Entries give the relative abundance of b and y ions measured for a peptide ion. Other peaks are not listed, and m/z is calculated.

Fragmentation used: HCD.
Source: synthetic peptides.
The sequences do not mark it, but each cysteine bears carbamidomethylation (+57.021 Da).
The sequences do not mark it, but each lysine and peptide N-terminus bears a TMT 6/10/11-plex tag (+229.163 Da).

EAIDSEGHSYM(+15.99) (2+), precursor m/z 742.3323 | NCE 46
658.361(100) b4
430.250(56) b2
931.457(55) b7
359.213(42) b1
874.436(41) b6
745.393(35) b5
543.334(31) b3
166.053(20) y1
329.117(4) y2
534.762(2) b8++
578.278(2) b9++

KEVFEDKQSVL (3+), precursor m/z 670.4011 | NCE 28
603.842(100) b6++
408.273(45) b3++
358.739(42) b2++
546.329(30) b5++
481.807(24) b4++
803.519(24) y5
294.218(12) b1++
782.471(12) b7++
918.546(12) y6
1194.657(12) y8
846.500(9) b8++
231.170(6) y2
890.016(6) b9++
1047.588(6) y7
1293.725(6) y9

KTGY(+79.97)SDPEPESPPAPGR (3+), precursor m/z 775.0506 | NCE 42
595.797(100) b6++
907.463(55) y9
594.336(44) y6
1133.559(38) y11
681.368(36) y7
497.283(23) y5
329.193(19) y3
708.844(17) b8++
297.672(10) y6++
175.119(9) y1
587.428(9) b1
810.410(9) y8
1190.586(9) b6
494.767(8) b4++
373.252(7) b3++
538.283(7) b5++
1036.506(7) y10
294.218(6) b1++
400.230(5) y4
344.742(4) b2++
454.235(3) y9++
644.323(3) b7++
249.145(2) y5++
688.476(2) b2
745.497(2) b3
988.527(2) b4
1416.681(2) b8
821.892(1) b10++
1335.618(1) y13

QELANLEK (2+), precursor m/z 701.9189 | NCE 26
600.355(100) b3
1045.609(100) y7
487.271(80) b2
803.482(80) y5
916.567(80) y6
1027.562(80) b7
358.229(60) b1
376.276(60) y1
671.393(60) b4
732.445(60) y4
618.402(40) y3
785.435(40) b5
898.520(40) b6
505.318(20) y2

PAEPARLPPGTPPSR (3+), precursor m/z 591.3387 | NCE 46
527.303(100) b3
175.119(67) y1
808.431(62) y8
456.257(46) y4
426.250(39) b6++
711.378(37) y7
398.260(32) b2
623.357(28) y12++
608.356(17) b10++
695.393(16) b5
614.326(13) y6
921.515(11) y9
359.204(10) y3
482.793(10) b7++
624.355(10) b4
658.880(9) b11++
404.719(8) y8++
356.193(6) y7++
557.304(6) y5
707.406(4) b12++
531.319(3) b8++
228.632(2) y4++

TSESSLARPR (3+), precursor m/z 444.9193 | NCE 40
175.119(100) y1
547.292(63) b3
272.172(59) y2
418.250(57) b2
634.325(39) b4
721.357(34) b5
393.733(33) y7++
331.218(22) b1
501.770(18) y9++
499.310(13) y4
786.458(10) y7
458.254(9) y8++
250.159(7) y4++
350.217(7) y6++
306.701(6) y5++
531.293(6) b8++
612.394(6) y5
428.273(5) y3
699.426(5) y6
834.441(5) b6
1002.533(5) y9